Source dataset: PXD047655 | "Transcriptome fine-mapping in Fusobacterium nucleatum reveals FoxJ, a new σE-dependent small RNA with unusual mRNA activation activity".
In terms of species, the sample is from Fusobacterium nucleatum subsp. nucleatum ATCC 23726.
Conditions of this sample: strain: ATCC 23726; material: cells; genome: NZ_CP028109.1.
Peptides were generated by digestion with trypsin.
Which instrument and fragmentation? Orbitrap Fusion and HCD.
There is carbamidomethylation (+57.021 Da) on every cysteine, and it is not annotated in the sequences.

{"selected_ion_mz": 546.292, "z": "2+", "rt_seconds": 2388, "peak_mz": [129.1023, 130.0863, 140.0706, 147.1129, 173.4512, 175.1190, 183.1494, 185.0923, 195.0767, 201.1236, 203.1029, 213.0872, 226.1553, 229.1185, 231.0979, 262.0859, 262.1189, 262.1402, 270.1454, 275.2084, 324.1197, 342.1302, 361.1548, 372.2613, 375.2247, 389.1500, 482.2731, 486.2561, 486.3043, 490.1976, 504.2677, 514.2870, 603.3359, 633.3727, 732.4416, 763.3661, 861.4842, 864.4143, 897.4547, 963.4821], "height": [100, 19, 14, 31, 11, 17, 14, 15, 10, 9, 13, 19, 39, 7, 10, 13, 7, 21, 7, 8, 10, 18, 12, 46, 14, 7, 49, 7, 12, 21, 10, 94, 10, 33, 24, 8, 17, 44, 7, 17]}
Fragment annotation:
- 147.11: y1+
- 262.14: y2+
- 375.22: y3+
- 504.27: y4+
- 603.34: y5+
- 763.37: y6+
- 864.41: y7+
- 963.48: y8+
- 129.10: y1-H2O+
- 130.09: y1-NH3+
- 486.26: y4-H2O+
- 361.15: internal-VTC
- 389.15: internal-CVE
- 490.20: internal-TCVE
Proposed sequence: KVTCVEIDK - firm
Monoisotopic mass: 1090.5692 Da; Matched intensity: 38%; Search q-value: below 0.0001; Protein match: Ribosomal RNA small subunit methyltransferase A (ksgA, D5RFY6); Residues: 56-64; Taxon: Fusobacterium nucleatum; Observed mass: 1090.569 Da; Residues whose order the peaks leave open: none
Likely co-fragmented peptide: ETEVFNPKK/2 at m/z 546.29, with b2+ 231.10, y2+ 275.21, y3+ 372.26, y4+ 486.30, y5+ 633.37, y6+ 732.44, y7+ 861.48